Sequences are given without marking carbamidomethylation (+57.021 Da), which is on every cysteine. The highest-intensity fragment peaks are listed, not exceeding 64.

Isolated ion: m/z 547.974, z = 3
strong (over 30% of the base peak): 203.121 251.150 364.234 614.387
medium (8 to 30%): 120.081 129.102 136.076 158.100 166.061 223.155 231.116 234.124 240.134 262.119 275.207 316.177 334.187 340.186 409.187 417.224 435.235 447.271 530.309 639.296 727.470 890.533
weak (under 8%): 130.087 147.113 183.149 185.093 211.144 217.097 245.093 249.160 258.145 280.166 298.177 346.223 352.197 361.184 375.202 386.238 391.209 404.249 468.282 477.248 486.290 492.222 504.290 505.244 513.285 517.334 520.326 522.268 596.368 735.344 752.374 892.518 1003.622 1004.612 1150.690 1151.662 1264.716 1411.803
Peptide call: MVFNFLYLPIEKK
Posterior probability: 99%
Modified residues: none | Intensity explained: 60% | Cleavages seen: 12 of 12 | Protein: C2 domain-containing protein (NEMVEDRAFT_v1g98802, A7RZG6) | Position in protein: 1659-1671 | Organism: Nematostella vectensis
Marked peaks: 614.387: y5+; 364.234: y6++; 203.121: a2+; 120.081: imm. F; 890.533: y7+; 262.119: FN internal; 136.076: imm. Y; 234.124: FN-CO internal; 409.187: FNF internal; 727.470: y6+; 129.102: y1-H2O+; 275.207: y2+; 240.134: EK-H2O internal; 340.186: PIE internal; 231.116: b2+; 639.296: b5+; 468.282: PIEK internal; 1411.803: y11+; 1003.622: y8+; 183.149: LP-CO internal; 404.249: y3+; 375.202: NFL internal; 504.290: y12+++; 361.184: VFN internal; 211.144: LP internal; 386.238: y3-H2O+; 752.374: b6+; 1150.690: y9+; 147.113: y1+; 258.145: EK internal; 492.222: b4+; 1264.716: y10+; 517.334: y4+; 522.268: FNFL internal; 130.087: y1-NH3+

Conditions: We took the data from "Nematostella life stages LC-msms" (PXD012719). The origin of the sample is Nematostella vectensis. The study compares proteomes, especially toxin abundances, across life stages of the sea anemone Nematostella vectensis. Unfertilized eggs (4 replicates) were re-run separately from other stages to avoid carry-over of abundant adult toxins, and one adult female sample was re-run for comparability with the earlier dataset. Digestion was done with trypsin. The data come from Q Exactive. Peaks come from MaxQuant's processed lists, in which most multiply charged fragments are given as 1+.